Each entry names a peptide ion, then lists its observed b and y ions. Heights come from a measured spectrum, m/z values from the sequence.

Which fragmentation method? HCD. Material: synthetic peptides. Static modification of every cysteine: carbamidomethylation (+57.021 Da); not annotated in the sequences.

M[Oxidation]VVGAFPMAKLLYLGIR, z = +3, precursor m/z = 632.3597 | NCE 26
175.119	10	y1
247.111	230	b2
345.224	20	y3
346.180	160	b3
458.309	10	y4
581.312	20	b11(2+)
621.307	10	b6
621.372	60	y5
637.886	140	y11(2+)
711.421	90	y12(2+)
734.456	60	y6
746.939	50	y13(2+)
775.450	739	y14(2+)
824.984	999	y15(2+)
847.540	40	y7
874.518	60	y16(2+)
975.635	20	y8
1046.672	10	y9
1274.765	30	y11

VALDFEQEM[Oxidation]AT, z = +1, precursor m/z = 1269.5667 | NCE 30
171.113	535	b2
191.103	95	y2
284.197	119	b3
338.138	476	y3
399.224	999	b4
467.181	155	y4
546.292	559	b5
595.239	416	y5
675.335	785	b6
803.393	535	b7
871.350	119	y7
932.436	761	b8
1079.471	321	b9

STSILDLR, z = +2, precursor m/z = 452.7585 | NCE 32
175.119	210	y1
189.087	200	b2
258.661	10	y4(2+)
288.203	999	y2
403.230	180	y3
516.314	480	y4
629.398	240	y5
716.430	809	y6
817.478	20	y7

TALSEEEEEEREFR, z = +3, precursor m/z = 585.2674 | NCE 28
173.092	250	b2
175.119	20	y1
286.176	30	b3
322.187	70	y2
368.690	20	y5(2+)
433.212	20	y6(2+)
497.733	20	y7(2+)
562.254	50	y8(2+)
626.776	110	y9(2+)
691.297	200	y10(2+)
734.813	999	y11(2+)
791.355	989	y12(2+)
826.874	120	y13(2+)
1147.464	20	b10

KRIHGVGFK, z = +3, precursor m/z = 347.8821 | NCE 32
147.113	999	y1
268.177	579	b4(2+)
285.203	140	b2
294.181	193	y2
296.688	473	b5(2+)
322.679	53	y6(2+)
346.222	193	b6(2+)
351.203	333	y3
374.732	245	b7(2+)
450.271	105	y4
457.272	70	y8(2+)
507.293	245	y5
535.346	140	b4
592.368	193	b5
748.458	263	b7

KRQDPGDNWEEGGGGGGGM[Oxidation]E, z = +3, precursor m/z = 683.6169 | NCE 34
148.060	929	y1
264.648	50	b4(2+)
285.203	40	b2
295.096	300	y2
352.117	70	y3
399.199	110	b7(2+)
456.220	110	b8(2+)
528.289	999	b4
549.260	140	b9(2+)
613.781	230	b10(2+)
678.302	140	b11(2+)
682.363	30	b6
694.246	40	y9
706.813	70	b12(2+)
735.324	90	b13(2+)
763.835	90	b14(2+)
792.345	80	b15(2+)
797.390	210	b7
820.856	110	b16(2+)
849.367	120	b17(2+)
877.878	549	b18(2+)
911.433	180	b8
1097.512	60	b9
1226.555	60	b10

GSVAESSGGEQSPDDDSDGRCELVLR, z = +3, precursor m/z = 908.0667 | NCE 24
175.119	30	y1
244.129	130	b3
315.166	210	b4
444.209	130	b5
500.355	20	y4
501.779	120	y8(2+)
531.241	50	b6
559.293	40	y9(2+)
602.809	110	y10(2+)
618.273	50	b7
660.322	80	y11(2+)
675.294	30	b8
717.836	80	y12(2+)
732.316	20	b9
775.349	30	y13(2+)
823.876	400	y14(2+)
861.358	40	b10
867.392	410	y15(2+)
931.421	220	y16(2+)
989.417	40	b11
995.942	120	y17(2+)
1002.551	140	y8
1024.453	370	y18(2+)
1052.964	659	y19(2+)
1076.449	40	b12
1096.480	609	y20(2+)
1139.996	999	y21(2+)
1204.517	490	y22(2+)
1240.036	340	y23(2+)
1288.529	20	b14
1289.570	20	y24(2+)
1319.637	30	y11

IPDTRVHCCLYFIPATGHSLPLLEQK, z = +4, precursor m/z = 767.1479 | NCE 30
147.113	204	y1
211.144	204	b2
275.171	204	y2
326.171	45	b3
327.164	45	b8(3+)
404.214	136	y3
490.243	136	b8(2+)
517.298	91	y4
532.809	114	y9(2+)
561.319	91	y10(2+)
570.258	659	b9(2+)
611.843	91	y11(2+)
626.800	363	b10(2+)
695.888	999	y13(2+)
708.332	454	b11(2+)
727.435	749	y6
742.691	136	b19(3+)
749.715	45	y19(3+)
752.430	114	y14(2+)
780.386	114	b20(3+)
781.866	908	b12(2+)
812.737	45	b21(3+)
819.447	182	b7
825.964	136	y15(2+)
838.408	318	b13(2+)
840.519	182	y7
850.431	159	b22(3+)
907.496	159	y16(2+)
914.140	45	y23(3+)
927.551	318	y8
952.483	136	y24(3+)
964.038	45	y17(2+)
984.833	182	y25(3+)
1001.487	45	b17(2+)
1113.533	45	b19(2+)
1121.631	91	y10
1390.769	431	y13
1562.724	23	b12

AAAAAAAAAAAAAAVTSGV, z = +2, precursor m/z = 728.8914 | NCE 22
118.086	100	y1
175.108	190	y2
214.119	100	b3
262.140	430	y3
285.156	300	b4
356.193	440	b5
363.187	879	y4
427.230	539	b6
462.256	270	y5
498.267	999	b7
533.293	200	y6
569.304	769	b8
604.330	210	y7
640.341	839	b9
675.367	290	y8
711.378	869	b10
746.404	270	y9
782.416	619	b11
817.441	250	y10
853.453	579	b12
888.479	160	y11
924.490	370	b13
995.527	480	b14
1094.595	330	b15
1195.643	120	b16

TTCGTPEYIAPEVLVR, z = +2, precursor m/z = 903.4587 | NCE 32
175.119	50	y1
203.103	30	b2
274.187	10	y2
363.133	10	b3
387.271	30	y3
420.155	30	b4
486.340	50	y4
521.202	30	b5
643.361	40	y11(2+)
712.435	250	y6
783.472	300	y7
896.556	170	y8
1059.620	190	y9
1188.662	60	y10
1285.715	999	y11
1386.763	30	y12
1443.784	90	y13
1603.815	20	y14

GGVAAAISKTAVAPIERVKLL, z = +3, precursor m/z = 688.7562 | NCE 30
132.102	150	y1
214.119	430	b3
245.186	150	y2
285.156	280	b4
356.193	220	b5
373.281	50	y3
427.230	250	b6
428.748	20	b10(2+)
464.267	100	b11(2+)
484.319	669	y8(2+)
513.801	50	b12(2+)
519.837	230	y9(2+)
540.314	190	b7
549.319	30	b13(2+)
627.346	50	b8
628.450	50	y5
655.414	60	y12(2+)
719.461	60	y13(2+)
757.493	80	y6
762.977	260	y14(2+)
819.519	220	y15(2+)
846.494	40	b18(2+)
855.038	370	y16(2+)
856.489	90	b10
870.577	90	y7
890.556	380	y17(2+)
910.541	220	b19(2+)
926.075	360	y18(2+)
927.526	220	b11
967.630	999	y8
1026.594	150	b12
1038.667	310	y9
1097.631	100	b13
1137.735	120	y10
1208.772	60	y11
1309.820	100	y12

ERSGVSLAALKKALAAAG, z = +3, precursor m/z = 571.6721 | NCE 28
147.076	649	y2
218.114	200	y3
286.151	40	b2
289.151	80	y4
308.656	80	b6(2+)
365.198	300	b7(2+)
400.717	619	b8(2+)
421.777	100	y9(2+)
436.235	390	b9(2+)
457.295	120	y10(2+)
492.814	100	y11(2+)
529.273	180	b5
549.356	30	y12(2+)
601.367	190	y7
616.305	739	b6
620.872	100	b12(2+)
656.391	290	b13(2+)
712.933	380	b14(2+)
714.433	20	y16(2+)
729.389	759	b7
748.451	749	b15(2+)
783.970	999	b16(2+)
800.426	529	b8
842.546	110	y9
871.463	539	b9
913.583	130	y10
984.547	210	b10
1112.642	30	b11